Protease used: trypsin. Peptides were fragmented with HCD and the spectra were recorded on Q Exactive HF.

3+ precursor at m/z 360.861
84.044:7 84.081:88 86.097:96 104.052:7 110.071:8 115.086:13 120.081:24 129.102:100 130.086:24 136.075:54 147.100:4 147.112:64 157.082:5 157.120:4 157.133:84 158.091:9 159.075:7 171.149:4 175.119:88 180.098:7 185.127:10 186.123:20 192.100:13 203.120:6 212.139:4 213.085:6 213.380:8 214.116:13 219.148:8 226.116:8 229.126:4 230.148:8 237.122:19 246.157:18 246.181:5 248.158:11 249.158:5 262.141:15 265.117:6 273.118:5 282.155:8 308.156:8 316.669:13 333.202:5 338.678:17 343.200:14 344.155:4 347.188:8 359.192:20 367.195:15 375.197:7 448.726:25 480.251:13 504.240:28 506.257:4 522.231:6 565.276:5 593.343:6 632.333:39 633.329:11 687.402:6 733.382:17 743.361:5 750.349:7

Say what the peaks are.
mz,ion
86.097,L/I immonium
175.119,y1
84.081,K-NH3 immonium
157.133,a2
136.075,Y immonium
632.333,y5
504.240,y4
448.726,y7++
359.192,int. TKE
237.122,int. YT-CO
246.157,y2
733.382,y6
367.195,y6++
316.669,y5++
185.127,b2
158.091,y1-NH3
230.148,int. TK
308.156,y5-NH3++
84.044,E-H2O immonium
375.197,y3
265.117,int. YT
212.139,int. TK-H2O
229.126,y2-NH3

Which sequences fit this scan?
  AIYTKEEAR (confidence 99%)

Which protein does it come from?
Predicted Zn-dependent protease or its inactivated homolog (SAMN05192545_0851, A0ABY0U6G1, Maribacter dokdonensis), residues 2 to 10 (other genes whose proteins hold it: 1).

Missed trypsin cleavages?
1; cleavage was missed after K5.

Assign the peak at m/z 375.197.
Ion: y3. m/z: 375.197. Corresponds to the last 3 residues (EAR), charge 1+.

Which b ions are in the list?
b2.